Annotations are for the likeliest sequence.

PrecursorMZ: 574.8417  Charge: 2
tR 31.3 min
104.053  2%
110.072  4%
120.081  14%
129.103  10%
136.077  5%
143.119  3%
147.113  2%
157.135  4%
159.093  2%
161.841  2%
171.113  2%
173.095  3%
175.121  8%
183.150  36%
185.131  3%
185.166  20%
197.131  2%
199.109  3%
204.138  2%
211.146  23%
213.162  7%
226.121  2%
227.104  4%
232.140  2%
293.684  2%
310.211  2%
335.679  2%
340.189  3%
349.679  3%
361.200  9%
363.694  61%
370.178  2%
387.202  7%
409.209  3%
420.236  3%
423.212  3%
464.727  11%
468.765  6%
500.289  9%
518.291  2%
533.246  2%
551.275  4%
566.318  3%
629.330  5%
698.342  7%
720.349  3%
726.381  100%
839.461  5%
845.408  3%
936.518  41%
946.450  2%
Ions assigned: 175.121 [y1], 183.150 [int(PL-CO)], 185.166 [a2], 197.131 [int(VP)], 199.109 [int(PE-CO)], 211.146 [int(PL)], 213.162 [b2], 227.104 [int(PE)], 310.211 [b3], 340.189 [int(LPE)], 363.694 [y6^2], 370.178 [y3-NH3], 387.202 [y3], 420.236 [y7^2], 468.765 [y8^2], 500.289 [y4], 518.291 [y9^2], 566.318 [parent-NH3^2], 629.330 [y5], 726.381 [y6], 839.461 [y7], 936.518 [y8]
Peptide: LVPLPELPDR
Probability: 0.99
Modified residues: none | Theoretical neutral mass: 1147.6601 Da | Precursor mass error: +7.6 ppm | Share of listed intensity explained: 75% | Backbone bonds with an ion: 8 of 9 | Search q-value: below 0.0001 | Observed mass: 1147.669 Da

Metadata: Conditions of this sample: material: cells; genotype: wild type; treatment: electron donor: methanol; dose: 20 mM; medium: sulfate basal medium with cobalt and vitamin B12; time: mid-exponential phase. Proteolysis: trypsin. The measurements used Orbitrap Exploris 480 as the mass spectrometer and HCD for fragmentation.